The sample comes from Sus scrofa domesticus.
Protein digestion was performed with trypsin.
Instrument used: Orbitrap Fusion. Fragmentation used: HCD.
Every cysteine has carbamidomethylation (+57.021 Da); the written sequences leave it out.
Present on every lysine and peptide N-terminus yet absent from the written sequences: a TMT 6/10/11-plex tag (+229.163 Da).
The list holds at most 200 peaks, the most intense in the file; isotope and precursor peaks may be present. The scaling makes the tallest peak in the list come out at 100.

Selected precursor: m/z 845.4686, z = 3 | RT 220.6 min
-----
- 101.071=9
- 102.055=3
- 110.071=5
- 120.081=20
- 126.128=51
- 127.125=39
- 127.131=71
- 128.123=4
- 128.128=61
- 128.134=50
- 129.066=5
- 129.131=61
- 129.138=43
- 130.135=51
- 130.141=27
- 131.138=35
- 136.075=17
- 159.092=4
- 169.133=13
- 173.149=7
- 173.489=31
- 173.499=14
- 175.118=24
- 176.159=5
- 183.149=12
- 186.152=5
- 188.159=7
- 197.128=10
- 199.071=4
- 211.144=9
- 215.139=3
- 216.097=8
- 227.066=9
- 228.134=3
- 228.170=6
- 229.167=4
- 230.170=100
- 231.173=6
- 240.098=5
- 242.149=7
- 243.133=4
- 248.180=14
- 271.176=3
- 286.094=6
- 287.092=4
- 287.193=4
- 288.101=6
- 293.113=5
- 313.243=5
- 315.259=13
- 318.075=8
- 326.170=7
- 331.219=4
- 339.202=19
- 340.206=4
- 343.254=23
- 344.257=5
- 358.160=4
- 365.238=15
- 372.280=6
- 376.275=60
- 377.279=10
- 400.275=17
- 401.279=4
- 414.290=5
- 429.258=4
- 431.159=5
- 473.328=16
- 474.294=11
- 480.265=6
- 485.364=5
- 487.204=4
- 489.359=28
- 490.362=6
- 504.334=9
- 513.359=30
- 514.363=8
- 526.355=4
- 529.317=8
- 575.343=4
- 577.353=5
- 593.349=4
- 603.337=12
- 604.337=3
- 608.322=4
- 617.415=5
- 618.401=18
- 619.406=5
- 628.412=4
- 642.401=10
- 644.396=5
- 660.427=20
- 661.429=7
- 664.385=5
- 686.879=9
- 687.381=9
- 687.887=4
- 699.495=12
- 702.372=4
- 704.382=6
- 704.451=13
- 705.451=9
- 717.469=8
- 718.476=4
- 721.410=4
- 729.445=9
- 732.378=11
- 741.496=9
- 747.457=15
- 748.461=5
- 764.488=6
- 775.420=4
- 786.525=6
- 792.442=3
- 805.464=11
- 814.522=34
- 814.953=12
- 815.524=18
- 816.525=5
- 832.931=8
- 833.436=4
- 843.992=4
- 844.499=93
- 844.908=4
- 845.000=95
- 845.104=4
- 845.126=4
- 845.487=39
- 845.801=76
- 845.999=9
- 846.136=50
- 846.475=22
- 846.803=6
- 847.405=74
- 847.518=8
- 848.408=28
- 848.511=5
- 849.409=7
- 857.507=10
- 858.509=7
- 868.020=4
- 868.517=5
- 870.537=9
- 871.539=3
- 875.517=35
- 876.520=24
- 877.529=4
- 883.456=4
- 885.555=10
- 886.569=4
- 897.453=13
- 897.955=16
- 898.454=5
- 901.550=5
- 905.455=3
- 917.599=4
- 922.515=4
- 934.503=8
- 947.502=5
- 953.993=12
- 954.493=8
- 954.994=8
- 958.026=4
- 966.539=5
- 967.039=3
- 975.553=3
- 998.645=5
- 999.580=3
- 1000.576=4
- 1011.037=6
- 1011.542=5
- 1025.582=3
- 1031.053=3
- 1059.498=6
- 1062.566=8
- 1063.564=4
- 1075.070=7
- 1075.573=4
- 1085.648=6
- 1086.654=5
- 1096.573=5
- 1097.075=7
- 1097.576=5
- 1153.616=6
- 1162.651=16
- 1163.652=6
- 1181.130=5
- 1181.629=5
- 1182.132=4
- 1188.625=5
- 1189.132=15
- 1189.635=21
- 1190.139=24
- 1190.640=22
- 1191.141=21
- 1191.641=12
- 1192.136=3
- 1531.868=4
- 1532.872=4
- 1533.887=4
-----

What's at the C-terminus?
It is arginine (R).

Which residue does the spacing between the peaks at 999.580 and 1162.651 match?
Observed difference: 163.071. Matching residue: tyrosine (Y). Residue mass: 163.063.

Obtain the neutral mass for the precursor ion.
2533.384 Da, obtained as 3 × (m/z − 1.00728).

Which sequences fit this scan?
1. LMEEDPAKYEELLQVIR	secure

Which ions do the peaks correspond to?
101.071 = immonium Q, 102.055 = immonium E, 126.128 = tag reporter, 127.125 = tag reporter, 127.131 = tag reporter, 128.123 = tag reporter, 128.128 = tag reporter, 128.134 = tag reporter, 129.131 = tag reporter, 129.138 = tag reporter, 130.135 = tag reporter, 130.141 = tag reporter, 131.138 = tag reporter, 136.075 = immonium Y, 175.118 = y1, 230.170 = whole tag, 231.173 = whole tag isotope, 271.176 = y2-NH3, 315.259 = a1, 343.254 = b1, 344.257 = b1 isotope, 474.294 = b2, 526.355 = internal-PAK, 575.343 = a3, 603.337 = b3, 604.337 = b3 isotope, 628.412 = y5, 686.879 = b8++, 687.381 = b8++ isotope, 687.887 = b8++ 2nd isotope, 704.382 = a4, 721.410 = internal-AKYE, 732.378 = b4, 741.496 = y6, 832.931 = b10++, 833.436 = b10++ isotope, 847.405 = b5, 848.408 = b5 isotope, 849.409 = b5 2nd isotope, 870.537 = y7, 871.539 = y7 isotope, 897.453 = b11++, 897.955 = b11++ isotope, 898.454 = b11++ 2nd isotope, 947.502 = internal-PAKYEE, 953.993 = b12++, 954.493 = b12++ isotope, 954.994 = b12++ 2nd isotope, 958.026 = y14-NH3++, 966.539 = y14++, 967.039 = y14++ isotope, 999.580 = y8, 1000.576 = y8 isotope, 1031.053 = y15++, 1096.573 = y16++, 1097.075 = y16++ isotope, 1097.576 = y16++ 2nd isotope, 1162.651 = y9, 1163.652 = y9 isotope

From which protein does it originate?
5-demethoxyubiquinone hydroxylase, mitochondrial isoform 1 (A0A480KBF1), residues 163 to 179; number of other genes with the same peptide: 2.

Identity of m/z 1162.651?
What appears at m/z 1162.651 is y9, namely the last 9 residues (YEELLQVIR), charge 1+.